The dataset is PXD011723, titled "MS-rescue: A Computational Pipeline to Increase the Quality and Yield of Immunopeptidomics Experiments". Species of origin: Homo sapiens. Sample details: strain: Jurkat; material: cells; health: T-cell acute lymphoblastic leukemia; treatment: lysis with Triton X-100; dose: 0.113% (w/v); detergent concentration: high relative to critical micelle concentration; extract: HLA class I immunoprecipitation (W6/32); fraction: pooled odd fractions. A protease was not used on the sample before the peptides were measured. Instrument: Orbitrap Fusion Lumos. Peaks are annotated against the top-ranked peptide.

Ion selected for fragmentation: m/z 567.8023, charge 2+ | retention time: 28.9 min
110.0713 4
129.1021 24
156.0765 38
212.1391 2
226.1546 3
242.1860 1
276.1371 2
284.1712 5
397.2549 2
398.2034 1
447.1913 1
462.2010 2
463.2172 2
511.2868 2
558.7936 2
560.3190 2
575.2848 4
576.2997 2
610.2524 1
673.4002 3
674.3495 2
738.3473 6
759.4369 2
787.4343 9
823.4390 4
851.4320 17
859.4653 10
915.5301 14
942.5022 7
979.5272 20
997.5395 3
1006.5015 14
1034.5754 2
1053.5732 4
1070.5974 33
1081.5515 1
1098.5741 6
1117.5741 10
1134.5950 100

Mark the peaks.
110.0713 imm(H)
156.0765 y1
212.1391 b2-CH4SO
276.1371 b2
284.1712 y2
397.2549 y3
398.2034 b4-CH4SO
447.1913 int(M(ox)ADI)
462.2010 b4
463.2172 int(ADIY)
511.2868 b5-CH4SO
558.7936 precursor-H2O^2+
560.3190 y4
575.2848 b5
673.4002 y5
674.3495 b6-CH4SO
738.3473 b6
787.4343 b7-CH4SO
823.4390 a7
851.4320 b7
859.4653 y7
915.5301 b8-CH4SO
942.5022 y8-CH4SO
979.5272 b8
1006.5015 y8
1134.5950 precursor

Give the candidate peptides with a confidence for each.
KM(ox)ADIYLKH
How sure: 0.99
Other candidates: none close

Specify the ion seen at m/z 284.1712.
The signal at m/z 284.1712 is annotated y2: the last 2 residues (KH), charge 1+.

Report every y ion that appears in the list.
y1, y2, y3, y4, y5, y7 and y8.

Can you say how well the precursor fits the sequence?
From the calculated m/z, 567.8024, an error of -0.2 ppm follows.